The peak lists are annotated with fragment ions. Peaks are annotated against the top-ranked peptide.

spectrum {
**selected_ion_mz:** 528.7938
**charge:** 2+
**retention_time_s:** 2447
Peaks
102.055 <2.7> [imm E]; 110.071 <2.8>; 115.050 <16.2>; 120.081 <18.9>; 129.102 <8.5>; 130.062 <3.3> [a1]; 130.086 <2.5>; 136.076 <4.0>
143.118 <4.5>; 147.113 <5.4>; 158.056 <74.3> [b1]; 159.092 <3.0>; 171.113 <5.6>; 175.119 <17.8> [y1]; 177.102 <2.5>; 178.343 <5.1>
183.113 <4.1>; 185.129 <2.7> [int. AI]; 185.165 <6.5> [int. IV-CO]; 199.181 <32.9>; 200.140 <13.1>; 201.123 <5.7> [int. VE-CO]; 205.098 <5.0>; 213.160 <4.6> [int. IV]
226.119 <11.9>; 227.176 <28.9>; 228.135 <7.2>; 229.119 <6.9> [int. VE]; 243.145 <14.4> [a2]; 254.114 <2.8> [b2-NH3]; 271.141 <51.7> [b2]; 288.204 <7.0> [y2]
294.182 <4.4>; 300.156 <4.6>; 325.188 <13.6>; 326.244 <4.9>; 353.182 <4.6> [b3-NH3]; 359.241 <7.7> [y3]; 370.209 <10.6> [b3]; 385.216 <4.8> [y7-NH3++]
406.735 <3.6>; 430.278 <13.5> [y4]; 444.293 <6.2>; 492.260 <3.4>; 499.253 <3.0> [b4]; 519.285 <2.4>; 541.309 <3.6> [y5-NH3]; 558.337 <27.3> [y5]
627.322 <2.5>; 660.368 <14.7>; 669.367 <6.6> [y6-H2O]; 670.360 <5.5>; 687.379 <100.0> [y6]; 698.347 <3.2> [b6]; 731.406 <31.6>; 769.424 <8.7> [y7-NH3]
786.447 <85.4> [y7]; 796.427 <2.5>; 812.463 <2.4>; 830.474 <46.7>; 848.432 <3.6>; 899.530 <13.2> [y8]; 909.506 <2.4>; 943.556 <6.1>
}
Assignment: (carb)-NIVEQAAIR (confidence 85%)
Calculated mass: 1055.5724 Da
Mass error: +0.7 ppm
Intensity explained: 59%
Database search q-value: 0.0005
Residues the ladder does not order: none

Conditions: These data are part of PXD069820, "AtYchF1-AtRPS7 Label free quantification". Material from Arabidopsis thaliana was analysed. Protease: trypsin. MS instrument: Orbitrap Fusion Lumos | fragmentation: HCD.